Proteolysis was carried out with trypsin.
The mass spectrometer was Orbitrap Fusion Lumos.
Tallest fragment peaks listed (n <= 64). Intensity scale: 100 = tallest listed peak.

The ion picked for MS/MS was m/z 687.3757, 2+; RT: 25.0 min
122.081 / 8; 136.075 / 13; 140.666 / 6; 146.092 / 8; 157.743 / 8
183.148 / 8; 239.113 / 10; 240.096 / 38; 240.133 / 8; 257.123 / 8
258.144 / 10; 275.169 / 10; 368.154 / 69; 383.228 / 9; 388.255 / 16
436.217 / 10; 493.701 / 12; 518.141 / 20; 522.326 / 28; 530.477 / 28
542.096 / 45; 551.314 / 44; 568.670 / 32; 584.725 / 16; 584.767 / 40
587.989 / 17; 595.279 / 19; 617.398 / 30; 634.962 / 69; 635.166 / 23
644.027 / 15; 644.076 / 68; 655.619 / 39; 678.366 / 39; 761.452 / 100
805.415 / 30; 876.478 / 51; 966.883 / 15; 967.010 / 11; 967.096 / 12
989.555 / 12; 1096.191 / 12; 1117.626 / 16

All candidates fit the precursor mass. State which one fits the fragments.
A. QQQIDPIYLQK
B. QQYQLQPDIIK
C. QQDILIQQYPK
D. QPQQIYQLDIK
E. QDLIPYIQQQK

QQQIDPIYLQK, choice A.

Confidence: 0.99
Fragment matches: 136.075 imm. Y, 239.113 b2-H2O+, 240.096 b2-NH3+, 257.123 b2+, 258.144 y2-NH3+, 275.169 y2+, 368.154 b3-NH3+, 388.255 y3+, 551.314 y4+, 595.279 b5-H2O+, 678.366 precursor-H2O++, 761.452 y6+, 805.415 b7-H2O+, 876.478 y7+, 989.555 y8+, 1117.626 y9+